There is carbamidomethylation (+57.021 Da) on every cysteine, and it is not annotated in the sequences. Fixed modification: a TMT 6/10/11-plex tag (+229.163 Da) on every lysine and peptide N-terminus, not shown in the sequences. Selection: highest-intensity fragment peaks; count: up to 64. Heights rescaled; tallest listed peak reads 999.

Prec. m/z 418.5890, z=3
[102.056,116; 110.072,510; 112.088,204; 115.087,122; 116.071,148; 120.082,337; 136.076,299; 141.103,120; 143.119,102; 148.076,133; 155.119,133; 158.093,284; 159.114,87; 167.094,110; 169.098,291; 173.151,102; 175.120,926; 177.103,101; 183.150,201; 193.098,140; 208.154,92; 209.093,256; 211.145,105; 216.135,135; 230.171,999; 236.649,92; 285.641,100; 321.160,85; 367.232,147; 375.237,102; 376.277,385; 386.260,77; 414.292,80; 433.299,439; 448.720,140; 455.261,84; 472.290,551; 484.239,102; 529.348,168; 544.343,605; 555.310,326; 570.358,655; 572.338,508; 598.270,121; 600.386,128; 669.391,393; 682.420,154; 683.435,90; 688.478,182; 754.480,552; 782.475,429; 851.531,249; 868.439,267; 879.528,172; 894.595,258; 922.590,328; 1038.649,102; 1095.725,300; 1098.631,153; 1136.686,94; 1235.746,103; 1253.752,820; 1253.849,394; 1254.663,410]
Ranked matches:
* RGEPLPLSR, probability 0.99
Molecular formula: C52[13C]4H97N16[15N]O15
Precursor error: -0.2 ppm
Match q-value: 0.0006
Organism: Cupriavidus necator
Measured neutral mass: 1252.745 Da
Stretches of unproven order: R1-E3, L7-S8
Identified fragments:
[102.056,116 (immonium E); 110.072,510 (unassigned); 112.088,204 (immonium R-NH3); 115.087,122 (unassigned); 116.071,148 (unassigned); 120.082,337 (unassigned); 136.076,299 (unassigned); 141.103,120 (unassigned); 143.119,102 (unassigned); 148.076,133 (unassigned); 155.119,133 (unassigned); 158.093,284 (y(1)-NH3+); 159.114,87 (unassigned); 167.094,110 (unassigned); 169.098,291 (unassigned); 173.151,102 (unassigned); 175.120,926 (y(1)+); 177.103,101 (unassigned); 183.150,201 (unassigned); 193.098,140 (unassigned); 208.154,92 (unassigned); 209.093,256 (unassigned); 211.145,105 (unassigned); 216.135,135 (unassigned); 230.171,999 (intact tag); 236.649,92 (y(4)++); 285.641,100 (unassigned); 321.160,85 (unassigned); 367.232,147 (unassigned); 375.237,102 (y(3)+); 376.277,385 (unassigned); 386.260,77 (unassigned); 414.292,80 (unassigned); 433.299,439 (unassigned); 448.720,140 (unassigned); 455.261,84 (y(4)-NH3+); 472.290,551 (y(4)+); 484.239,102 (unassigned); 529.348,168 (unassigned); 544.343,605 (a(3)+); 555.310,326 (b(3)-NH3+); 570.358,655 (unassigned); 572.338,508 (b(3)+); 598.270,121 (unassigned); 600.386,128 (unassigned); 669.391,393 (b(4)+); 682.420,154 (unassigned); 683.435,90 (unassigned); 688.478,182 (unassigned); 754.480,552 (a(5)+); 782.475,429 (b(5)+); 851.531,249 (a(6)+); 868.439,267 (unassigned); 879.528,172 (b(6)+); 894.595,258 (unassigned); 922.590,328 (unassigned); 1038.649,102 (unassigned); 1095.725,300 (unassigned); 1098.631,153 (unassigned); 1136.686,94 (unassigned); 1235.746,103 (unassigned); 1253.752,820 (prec+); 1253.849,394 (unassigned); 1254.663,410 (unassigned)]

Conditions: The sample originates from Cupriavidus necator H16. The study examines how Cupriavidus necator H16 responds to nitrogen limitation, which induces PHA bioplastic production. Cells were grown 48 h in minimal gluconate medium with full or limited ammonium. They were compared by expression proteomics and by TMT-labelled thermal proteome profiling of intact cells across a heat gradient. Sample details: strain: H16; material: cells. Proteolysis was carried out with trypsin. Instrument of acquisition: Q Exactive. Fragments with a clear isotope pattern were recalculated as singly charged ions.